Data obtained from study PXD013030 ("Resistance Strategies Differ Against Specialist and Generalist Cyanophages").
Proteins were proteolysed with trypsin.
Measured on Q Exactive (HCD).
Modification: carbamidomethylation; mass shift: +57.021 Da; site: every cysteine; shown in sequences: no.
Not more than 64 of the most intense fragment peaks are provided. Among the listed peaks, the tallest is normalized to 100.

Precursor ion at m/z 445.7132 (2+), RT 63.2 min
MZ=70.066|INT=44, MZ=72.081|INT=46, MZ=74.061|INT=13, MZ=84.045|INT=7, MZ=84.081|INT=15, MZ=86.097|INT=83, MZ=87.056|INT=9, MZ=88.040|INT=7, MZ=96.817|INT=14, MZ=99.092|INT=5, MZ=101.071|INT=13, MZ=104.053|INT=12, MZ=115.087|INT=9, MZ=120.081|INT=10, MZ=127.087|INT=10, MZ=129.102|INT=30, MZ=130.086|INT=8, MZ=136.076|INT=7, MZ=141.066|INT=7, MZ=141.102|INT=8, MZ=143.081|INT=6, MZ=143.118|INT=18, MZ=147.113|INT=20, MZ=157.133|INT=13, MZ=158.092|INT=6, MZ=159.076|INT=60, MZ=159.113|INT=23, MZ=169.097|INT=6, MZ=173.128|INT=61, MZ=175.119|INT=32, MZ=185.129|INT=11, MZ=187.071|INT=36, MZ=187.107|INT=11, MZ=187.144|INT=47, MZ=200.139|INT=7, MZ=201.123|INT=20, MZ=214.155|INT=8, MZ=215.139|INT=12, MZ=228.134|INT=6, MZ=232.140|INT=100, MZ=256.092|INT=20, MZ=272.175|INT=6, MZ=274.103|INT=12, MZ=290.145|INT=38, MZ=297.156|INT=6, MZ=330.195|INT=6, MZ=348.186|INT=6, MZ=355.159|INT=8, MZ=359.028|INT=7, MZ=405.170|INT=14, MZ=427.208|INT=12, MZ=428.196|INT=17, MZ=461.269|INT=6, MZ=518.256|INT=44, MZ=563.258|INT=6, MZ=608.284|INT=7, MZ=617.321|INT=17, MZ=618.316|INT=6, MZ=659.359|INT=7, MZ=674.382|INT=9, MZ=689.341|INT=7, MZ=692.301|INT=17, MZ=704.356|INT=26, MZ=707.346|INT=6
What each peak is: {"175.12": "y1", "290.15": "y2", "405.17": "y3", "518.26": "y4", "617.32": "y5", "704.36": "y6", "187.07": "b2", "274.10": "b3", "158.09": "y1-NH3", "256.09": "b3-H2O", "355.16": "b4-H2O", "88.04": "a1", "159.08": "a2", "72.08": "V immonium", "86.10": "L/I immonium"}
Rank 1: DASVLDDR
Match probability: 0.99
Lower-ranked matches: nothing close
Mods: none; Precursor mass error: -2.6 ppm; Cleavages seen: 6 of 7; Observed mass: 889.412 Da; Cleavage: one end was not made by the enzyme; Order not shown by the fragments: D1-A2